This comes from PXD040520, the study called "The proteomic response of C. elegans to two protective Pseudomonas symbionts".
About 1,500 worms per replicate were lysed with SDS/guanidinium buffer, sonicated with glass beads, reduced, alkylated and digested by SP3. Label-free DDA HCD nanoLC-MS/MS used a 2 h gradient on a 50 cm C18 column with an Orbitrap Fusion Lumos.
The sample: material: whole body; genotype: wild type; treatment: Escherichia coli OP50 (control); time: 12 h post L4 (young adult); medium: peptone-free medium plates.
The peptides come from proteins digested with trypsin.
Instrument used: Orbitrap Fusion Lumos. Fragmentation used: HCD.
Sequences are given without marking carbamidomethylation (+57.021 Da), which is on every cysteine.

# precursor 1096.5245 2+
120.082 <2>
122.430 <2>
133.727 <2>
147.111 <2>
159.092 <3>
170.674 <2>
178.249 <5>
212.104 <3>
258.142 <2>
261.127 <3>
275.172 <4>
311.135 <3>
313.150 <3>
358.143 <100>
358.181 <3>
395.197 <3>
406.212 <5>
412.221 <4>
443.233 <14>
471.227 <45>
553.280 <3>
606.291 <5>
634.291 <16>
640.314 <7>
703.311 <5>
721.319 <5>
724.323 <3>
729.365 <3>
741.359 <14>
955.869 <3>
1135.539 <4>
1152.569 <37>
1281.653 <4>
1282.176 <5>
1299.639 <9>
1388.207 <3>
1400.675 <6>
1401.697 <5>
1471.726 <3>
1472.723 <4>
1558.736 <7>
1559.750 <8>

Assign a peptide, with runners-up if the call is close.
1. (-17.03)-QVM(+15.99)LYSATFPNTVTSFMQK - 99%

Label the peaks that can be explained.
120.082 -> immonium F, 147.111 -> y(1), 212.104 -> int PN, 258.142 -> y(2)-NH3, 261.127 -> int M(+15.99)L, 275.172 -> y(2), 313.150 -> int PNT, 358.143 -> b(3), 406.212 -> y(3), 412.221 -> int PNTV, 443.233 -> a(4), 471.227 -> b(4), 553.280 -> y(4), 606.291 -> a(5), 634.291 -> b(5), 640.314 -> y(5), 703.311 -> b(6)-H2O, 721.319 -> b(6), 741.359 -> y(6), 1135.539 -> y(10)-NH3, 1152.569 -> y(10), 1299.639 -> y(11), 1400.675 -> y(12), 1471.726 -> y(13), 1472.723 -> y(13) isotope

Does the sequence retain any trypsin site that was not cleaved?
Zero missed sites.

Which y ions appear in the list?
y1, y2, y3, y4, y5, y6, y10, y11, y12 and y13.

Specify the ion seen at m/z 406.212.
m/z 406.212, ion y(3), the last 3 residues (MQK), charge 1+.

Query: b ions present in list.
b3, b4, b5 and b6.